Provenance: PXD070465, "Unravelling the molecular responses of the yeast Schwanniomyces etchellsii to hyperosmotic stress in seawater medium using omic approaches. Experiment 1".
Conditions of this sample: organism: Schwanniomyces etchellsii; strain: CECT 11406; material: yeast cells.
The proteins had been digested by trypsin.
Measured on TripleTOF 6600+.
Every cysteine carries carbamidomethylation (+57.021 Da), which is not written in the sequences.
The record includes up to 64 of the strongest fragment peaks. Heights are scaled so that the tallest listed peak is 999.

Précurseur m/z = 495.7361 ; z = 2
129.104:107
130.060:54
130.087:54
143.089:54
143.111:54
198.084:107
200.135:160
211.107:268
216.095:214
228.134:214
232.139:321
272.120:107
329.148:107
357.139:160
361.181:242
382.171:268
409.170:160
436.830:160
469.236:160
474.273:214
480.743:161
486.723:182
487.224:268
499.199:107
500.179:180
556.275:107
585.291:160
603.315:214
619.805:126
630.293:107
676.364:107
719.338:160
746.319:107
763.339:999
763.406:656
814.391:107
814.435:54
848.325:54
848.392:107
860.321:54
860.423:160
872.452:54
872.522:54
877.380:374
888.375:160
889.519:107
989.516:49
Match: LNCEIEGR
Probability correct: 0.99
Next best: nothing close
Chemical formula: C39H67N13O15S
Precursor error: -2.4 ppm
Intensity explained: 52%
Backbone bonds with an ion: 6 of 7
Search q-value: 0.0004
Neutral mass: 989.458 Da
Marked peaks:
129.104:107 ?
130.060:54 ?
130.087:54 ?
143.089:54 ?
143.111:54 ?
198.084:107 ?
200.135:160 ?
211.107:268 b2-17
216.095:214 ?
228.134:214 b2
232.139:321 y2
272.120:107 ?
329.148:107 ?
357.139:160 ?
361.181:242 y3
382.171:268 y6^2+
409.170:160 ?
436.830:160 ?
469.236:160 ?
474.273:214 y4
480.743:161 ?
486.723:182 prec-18^2+
487.224:268 prec-17^2+
499.199:107 b4-18
500.179:180 b4-17
556.275:107 ?
585.291:160 y5-18
603.315:214 y5
619.805:126 ?
630.293:107 b5
676.364:107 ?
719.338:160 ?
746.319:107 y6-17
763.339:999 y6
763.406:656 ?
814.391:107 ?
814.435:54 ?
848.325:54 ?
848.392:107 ?
860.321:54 ?
860.423:160 ?
872.452:54 ?
872.522:54 ?
877.380:374 y7
888.375:160 ?
889.519:107 ?
989.516:49 ?